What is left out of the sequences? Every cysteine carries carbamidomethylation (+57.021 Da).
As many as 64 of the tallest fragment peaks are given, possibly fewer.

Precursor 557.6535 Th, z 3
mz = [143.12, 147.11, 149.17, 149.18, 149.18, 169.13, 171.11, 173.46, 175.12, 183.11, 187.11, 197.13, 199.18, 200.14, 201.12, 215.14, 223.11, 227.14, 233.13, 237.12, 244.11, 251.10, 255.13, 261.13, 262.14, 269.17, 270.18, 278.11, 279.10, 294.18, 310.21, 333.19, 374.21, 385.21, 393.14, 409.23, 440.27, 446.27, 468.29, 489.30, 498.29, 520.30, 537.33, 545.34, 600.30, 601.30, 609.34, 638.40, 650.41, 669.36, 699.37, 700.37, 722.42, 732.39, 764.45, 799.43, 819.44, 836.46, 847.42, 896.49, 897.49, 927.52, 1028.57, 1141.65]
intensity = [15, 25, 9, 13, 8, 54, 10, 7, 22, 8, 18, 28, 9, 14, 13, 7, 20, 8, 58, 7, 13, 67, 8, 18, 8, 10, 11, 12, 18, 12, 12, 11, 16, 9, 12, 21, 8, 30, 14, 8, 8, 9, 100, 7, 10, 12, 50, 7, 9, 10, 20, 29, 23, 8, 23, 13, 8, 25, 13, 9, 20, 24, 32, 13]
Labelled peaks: y1 +K 147.11, y3 +HR 440.27, y4 +P 537.33, y4 2+ 269.17, y5 +I 650.41, y6 +N 764.45, y7 +Y 927.52, y8 +T 1028.57, y9 +L 1141.65, b2 +M(+15.99)L 261.13, b3 +I 374.21, y4-NH3 520.30, b2-CH4SO 197.13, b3-CH4SO 310.21, a2 233.13, internal IGV 270.18
ID: M(+15.99)LIGVLTYNIPHRK
Confidence: 99%
Other possibilities: n/a
Mods: oxidation on M1
Molecular formula: C76H127N21O19S
Calculated monoisotopic mass: 1669.9338 Da
Intensity explained: 34%
Backbone bonds with an ion: 10 of 13
Source protein: phosphoribosylglycinamide formyltransferase 1 (purN, D5RFG8)
Position in protein: 1-14
Species: Fusobacterium nucleatum

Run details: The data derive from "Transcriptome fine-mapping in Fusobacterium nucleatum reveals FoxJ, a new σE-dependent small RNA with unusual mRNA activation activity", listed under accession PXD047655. Sample from Fusobacterium nucleatum subsp. nucleatum ATCC 23726. Enzymatic digestion was performed using trypsin. Spectra were recorded on Orbitrap Fusion using HCD fragmentation.